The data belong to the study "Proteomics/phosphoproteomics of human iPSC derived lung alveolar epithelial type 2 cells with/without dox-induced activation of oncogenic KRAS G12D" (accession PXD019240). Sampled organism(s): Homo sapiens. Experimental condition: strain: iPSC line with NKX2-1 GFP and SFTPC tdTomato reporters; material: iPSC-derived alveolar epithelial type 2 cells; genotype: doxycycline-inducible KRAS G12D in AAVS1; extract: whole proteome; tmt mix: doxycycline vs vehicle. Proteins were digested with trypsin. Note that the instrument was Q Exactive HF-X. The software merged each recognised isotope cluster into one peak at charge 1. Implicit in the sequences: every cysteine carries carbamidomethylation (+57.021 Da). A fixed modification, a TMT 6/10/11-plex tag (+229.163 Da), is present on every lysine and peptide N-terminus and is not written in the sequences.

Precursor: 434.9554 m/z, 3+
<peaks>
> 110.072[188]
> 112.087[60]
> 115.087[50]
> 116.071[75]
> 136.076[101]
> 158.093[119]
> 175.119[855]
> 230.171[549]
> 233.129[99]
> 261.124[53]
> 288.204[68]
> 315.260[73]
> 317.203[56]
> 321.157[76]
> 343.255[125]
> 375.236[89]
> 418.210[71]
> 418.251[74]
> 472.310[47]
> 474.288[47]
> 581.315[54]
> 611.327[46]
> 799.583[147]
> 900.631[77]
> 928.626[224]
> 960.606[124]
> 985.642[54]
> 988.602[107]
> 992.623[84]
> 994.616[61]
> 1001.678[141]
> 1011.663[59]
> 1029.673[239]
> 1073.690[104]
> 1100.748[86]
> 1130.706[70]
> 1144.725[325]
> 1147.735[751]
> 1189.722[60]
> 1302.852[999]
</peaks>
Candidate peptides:
- IVKETVR (0.85)
- IKEVTVR (0.10)
More than one sequence is compatible with the scan.
Mods: only the fixed ones
Mass error: +0.5 ppm
Intensity explained: 58%
Bonds covered: 5 of 6
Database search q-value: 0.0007
Precursor neutral mass: 1301.844 Da
Residues whose order the peaks leave open: V2-K3
Fragment ions for the leading candidate: [(1302.852, "prec"), (175.119, "y1"), (230.171, "intact tag"), (1029.673, "b5"), (928.626, "b4"), (799.583, "b3"), (1001.678, "a5"), (343.255, "b1"), (960.606, "y6"), (158.093, "y1-NH3"), (375.236, "y3"), (900.631, "a4"), (315.260, "a1"), (112.087, "Imm-R-NH3"), (1011.663, "b5-H2O")]